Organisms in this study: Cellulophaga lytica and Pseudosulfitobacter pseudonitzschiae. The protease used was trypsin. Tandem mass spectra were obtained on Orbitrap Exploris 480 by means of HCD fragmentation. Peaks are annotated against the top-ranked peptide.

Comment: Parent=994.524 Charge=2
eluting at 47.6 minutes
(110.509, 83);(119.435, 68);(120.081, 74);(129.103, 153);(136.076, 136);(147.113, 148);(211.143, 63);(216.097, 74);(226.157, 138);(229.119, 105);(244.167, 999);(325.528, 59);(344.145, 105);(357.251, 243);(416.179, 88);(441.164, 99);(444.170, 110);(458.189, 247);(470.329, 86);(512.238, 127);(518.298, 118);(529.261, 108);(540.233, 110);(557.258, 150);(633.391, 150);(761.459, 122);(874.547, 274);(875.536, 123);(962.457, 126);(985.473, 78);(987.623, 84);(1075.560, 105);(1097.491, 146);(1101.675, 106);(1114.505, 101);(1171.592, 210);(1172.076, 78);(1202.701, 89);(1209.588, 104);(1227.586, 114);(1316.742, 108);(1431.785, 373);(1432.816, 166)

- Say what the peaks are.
  y_1 = 147.113; y_2 = 244.167; y_3 = 357.251; y_4 = 470.329; y_5 = 633.391; y_6 = 761.459; y_7 = 874.547; y_8 = 987.623; y_9 = 1101.675; y_10 = 1202.701; y_11 = 1316.742; y_12 = 1431.785; b_2 = 229.119; b_3 = 344.145; b_4 = 458.189; b_5 = 557.258; b_10 = 1114.505; b_11 = 1227.586; y_1-H2O = 129.103; y_2-H2O = 226.157; b_4-NH3 = 441.164; b_5-NH3 = 540.233; b_10-NH3 = 1097.491; b_11-H2O = 1209.588; a_5 = 529.261; IP internal = 211.143; NT internal = 216.097; DDNV internal = 444.170; ILQY internal = 518.298; imm. Y = 136.076

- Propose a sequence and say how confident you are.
  LDDNVDNTNILQYIIPK
Chance of being right: 99%

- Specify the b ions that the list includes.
  b2, b3, b4, b5, b10 and b11.